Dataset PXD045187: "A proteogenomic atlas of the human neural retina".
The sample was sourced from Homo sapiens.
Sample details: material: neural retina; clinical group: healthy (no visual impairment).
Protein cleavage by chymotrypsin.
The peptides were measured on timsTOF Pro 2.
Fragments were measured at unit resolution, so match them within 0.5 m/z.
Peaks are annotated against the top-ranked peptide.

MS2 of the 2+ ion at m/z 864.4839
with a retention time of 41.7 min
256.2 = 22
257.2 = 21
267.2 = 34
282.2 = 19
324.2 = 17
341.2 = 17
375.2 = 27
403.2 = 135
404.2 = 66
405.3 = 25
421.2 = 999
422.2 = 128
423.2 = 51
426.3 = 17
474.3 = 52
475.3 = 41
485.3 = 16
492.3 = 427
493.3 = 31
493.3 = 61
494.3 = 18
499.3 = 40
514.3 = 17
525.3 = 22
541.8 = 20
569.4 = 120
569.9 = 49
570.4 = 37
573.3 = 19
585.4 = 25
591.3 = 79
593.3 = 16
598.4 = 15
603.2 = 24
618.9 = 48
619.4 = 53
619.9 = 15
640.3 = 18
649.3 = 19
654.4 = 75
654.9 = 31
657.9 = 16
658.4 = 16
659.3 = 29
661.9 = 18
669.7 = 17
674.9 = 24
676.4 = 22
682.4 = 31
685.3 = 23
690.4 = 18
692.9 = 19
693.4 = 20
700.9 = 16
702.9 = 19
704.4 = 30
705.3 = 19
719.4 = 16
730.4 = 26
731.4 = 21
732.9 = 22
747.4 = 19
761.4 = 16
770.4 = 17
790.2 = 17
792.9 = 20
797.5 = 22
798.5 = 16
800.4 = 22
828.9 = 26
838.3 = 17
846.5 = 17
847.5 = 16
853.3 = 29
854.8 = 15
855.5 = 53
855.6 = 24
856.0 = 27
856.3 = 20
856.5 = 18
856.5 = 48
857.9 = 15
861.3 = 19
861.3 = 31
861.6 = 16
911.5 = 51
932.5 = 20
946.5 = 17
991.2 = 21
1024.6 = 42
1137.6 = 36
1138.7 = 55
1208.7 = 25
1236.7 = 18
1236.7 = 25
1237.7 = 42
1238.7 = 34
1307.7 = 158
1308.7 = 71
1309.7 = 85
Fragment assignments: {"267.2": "y2 +TF", "421.2": "y4 +PG", "492.3": "y5 +A", "591.3": "y6 +V", "704.4": "y7 +I", "569.4": "b5", "682.4": "b6 +I", "797.5": "b7 +D", "911.5": "b8 +N", "1024.6": "b9 +L", "1137.6": "b10 +I", "1236.7": "b11 +V", "1307.7": "b12 +A", "403.2": "y4-18", "474.3": "y5-18", "654.4": "a6", "1208.7": "a11", "855.5": "parent-18^2", "422.2": "y4 isotope", "493.3": "y5 isotope", "1308.7": "b12 isotope"}
Proposed peptide: KINNVIDNLIVAPGTF
Estimated probability: 99%
Matched intensity: 57%
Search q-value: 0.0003
Species: Homo sapiens
Order not shown by the fragments: K1-V5, P13-G14, T15-F16